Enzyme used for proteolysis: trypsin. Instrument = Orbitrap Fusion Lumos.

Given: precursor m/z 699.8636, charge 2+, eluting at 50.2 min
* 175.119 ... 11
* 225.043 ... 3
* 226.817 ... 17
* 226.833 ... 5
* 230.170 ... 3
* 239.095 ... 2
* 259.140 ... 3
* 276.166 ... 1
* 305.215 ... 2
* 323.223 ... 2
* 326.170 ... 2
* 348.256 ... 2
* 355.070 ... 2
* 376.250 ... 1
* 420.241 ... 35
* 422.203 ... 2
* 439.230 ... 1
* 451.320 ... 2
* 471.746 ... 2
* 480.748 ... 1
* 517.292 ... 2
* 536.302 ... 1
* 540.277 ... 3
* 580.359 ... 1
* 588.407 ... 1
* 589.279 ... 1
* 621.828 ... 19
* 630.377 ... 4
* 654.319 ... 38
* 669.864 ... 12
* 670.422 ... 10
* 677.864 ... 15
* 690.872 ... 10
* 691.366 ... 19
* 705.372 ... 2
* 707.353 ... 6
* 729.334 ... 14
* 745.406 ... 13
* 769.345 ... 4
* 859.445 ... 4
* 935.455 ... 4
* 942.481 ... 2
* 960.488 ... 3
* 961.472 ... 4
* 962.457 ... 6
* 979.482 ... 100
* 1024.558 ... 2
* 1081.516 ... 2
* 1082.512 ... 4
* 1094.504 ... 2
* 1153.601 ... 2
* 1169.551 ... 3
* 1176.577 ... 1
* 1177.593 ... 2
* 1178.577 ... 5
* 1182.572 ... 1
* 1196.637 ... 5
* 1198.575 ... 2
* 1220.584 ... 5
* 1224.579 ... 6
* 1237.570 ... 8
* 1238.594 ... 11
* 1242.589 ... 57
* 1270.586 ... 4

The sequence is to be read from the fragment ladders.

The precursor at m/z 699.8636 with charge 2+ has a neutral mass of 1397.713 Da.

Reading from the C-terminal end, the y series starts at water plus a proton (19.018):
y1 175.119: +156.101 = R
y2 276.166: +101.047 = T
y3 439.230: +163.064 = Y
y4 540.277: +101.047 = T
y5 654.319: +114.042 = N
y6 769.345: +115.026 = D
y8 979.482: +210.137 = a gap consistent with L/I + P
End of the y ladder to MH+: 419.24 = D with the terminal +304.21

The b ladder begins at 1.007 (a proton) and is read from the N-terminus:
b1 420.241: +419.234 = D with the terminal +304.21
b2 517.292: +97.051 = P
b3 630.377: +113.085 = L/I
b4 745.406: +115.029 = D
b5 859.445: +114.039 = N
b6 960.488: +101.043 = T
Last b ion to whole peptide (MH+, less water): 420.22 = an unassigned stretch

The match is the peptide (+304.21)-DPLDNTYTR. Its calculated mass is 1397.711 Da. The mass differences alone cannot distinguish L from I.

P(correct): 0.99
Peak labels: y1 175.119 | y2 276.166 | y3 439.230 | y4 540.277 | y5 654.319 | y6 769.345 | y8 979.482 | b1 420.241 | b2 517.292 | b3 630.377 | b4 745.406 | b5 859.445 | b6 960.488 | y2-NH3 259.140 | y3-NH3 422.203 | y8-H2O 961.472 | y8-NH3 962.457 | b6-H2O 942.481 | int. PLD 326.170 | tag ion 305.215